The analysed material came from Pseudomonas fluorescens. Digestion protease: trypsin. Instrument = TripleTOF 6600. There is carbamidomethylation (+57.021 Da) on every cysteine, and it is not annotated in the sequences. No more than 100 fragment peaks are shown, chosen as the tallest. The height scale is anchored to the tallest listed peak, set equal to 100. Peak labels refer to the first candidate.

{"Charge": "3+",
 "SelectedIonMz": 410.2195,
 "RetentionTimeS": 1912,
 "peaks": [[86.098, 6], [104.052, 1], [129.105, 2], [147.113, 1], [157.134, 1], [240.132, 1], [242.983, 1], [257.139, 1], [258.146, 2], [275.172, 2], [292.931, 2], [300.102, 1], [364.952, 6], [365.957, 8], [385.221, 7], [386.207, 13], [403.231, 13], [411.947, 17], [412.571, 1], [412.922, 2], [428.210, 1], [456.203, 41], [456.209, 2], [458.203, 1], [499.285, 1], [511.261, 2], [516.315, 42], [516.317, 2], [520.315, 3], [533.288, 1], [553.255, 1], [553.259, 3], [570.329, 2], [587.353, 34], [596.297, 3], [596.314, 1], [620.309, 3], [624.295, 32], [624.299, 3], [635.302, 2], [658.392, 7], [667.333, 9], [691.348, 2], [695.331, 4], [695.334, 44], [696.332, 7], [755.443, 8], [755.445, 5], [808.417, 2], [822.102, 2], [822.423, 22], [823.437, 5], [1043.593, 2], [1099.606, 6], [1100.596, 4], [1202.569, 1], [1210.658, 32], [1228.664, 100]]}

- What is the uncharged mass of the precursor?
  1227.637 Da, calculated as (m/z − 1.00728) × 3.

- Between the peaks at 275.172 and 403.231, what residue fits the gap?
  The observed gap, 128.059, agrees with the residue mass of glutamine (Q), 128.059.

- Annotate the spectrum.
  * 147.113 = y1 +K
* 275.172 = y2 +Q
* 403.231 = y3 +Q
* 516.315 = y4 +I
* 587.353 = y5 +A
* 658.392 = y6 +A
* 755.443 = y7 +P
* 1099.606 = y10 +GMR
* 258.146 = y2-NH3
* 385.221 = y3-H2O
* 386.207 = y3-NH3
* 499.285 = y4-NH3
* 570.329 = y5-NH3
* 300.102 = b3-H2O
* 456.203 = b4-H2O
* 553.255 = b5-H2O
* 624.295 = b6-H2O
* 695.331 = b7-H2O
* 808.417 = b8-H2O
* 86.098 = imm L/I
* 104.052 = imm M

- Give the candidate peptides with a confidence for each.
  EGMRPAAIQQK
Assignment confidence: 0.99
Could also be: none in contention